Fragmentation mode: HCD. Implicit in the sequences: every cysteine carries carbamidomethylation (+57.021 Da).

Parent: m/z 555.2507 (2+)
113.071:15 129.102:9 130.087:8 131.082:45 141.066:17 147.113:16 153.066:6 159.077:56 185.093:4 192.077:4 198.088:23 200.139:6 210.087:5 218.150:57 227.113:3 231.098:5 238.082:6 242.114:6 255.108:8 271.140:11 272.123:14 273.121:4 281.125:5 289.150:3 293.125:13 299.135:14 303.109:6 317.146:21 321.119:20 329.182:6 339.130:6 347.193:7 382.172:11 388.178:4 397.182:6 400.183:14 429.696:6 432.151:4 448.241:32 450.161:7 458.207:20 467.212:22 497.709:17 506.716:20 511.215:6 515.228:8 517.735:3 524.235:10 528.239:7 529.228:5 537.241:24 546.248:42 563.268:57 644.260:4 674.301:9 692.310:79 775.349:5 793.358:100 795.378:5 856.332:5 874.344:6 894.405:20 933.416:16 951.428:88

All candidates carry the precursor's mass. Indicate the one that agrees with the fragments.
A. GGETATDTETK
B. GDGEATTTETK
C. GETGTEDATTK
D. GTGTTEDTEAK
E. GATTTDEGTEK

Best fit: D
b and y ions matched: 1 for A, 1 for B, 1 for C, 12 for D and 2 for E.

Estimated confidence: secure
Assignments:
* 129.102 = y1-H2O
* 130.087 = y1-NH3
* 131.082 = a2
* 141.066 = b2-H2O
* 147.113 = y1
* 159.077 = b2
* 198.088 = b3-H2O
* 200.139 = y2-H2O
* 218.150 = y2
* 231.098 = int TE
* 289.150 = a4
* 299.135 = b4-H2O
* 317.146 = b4
* 329.182 = y3-H2O
* 347.193 = y3
* 388.178 = y7-H2O 2+
* 397.182 = y7 2+
* 400.183 = b5-H2O
* 448.241 = y4
* 467.212 = y9-H2O 2+
* 517.735 = y10-H2O 2+
* 529.228 = b6-H2O
* 546.248 = prec-H2O 2+
* 563.268 = y5
* 674.301 = y6-H2O
* 692.310 = y6
* 775.349 = y7-H2O
* 793.358 = y7
* 874.344 = b9-H2O
* 894.405 = y8
* 933.416 = y9-H2O
* 951.428 = y9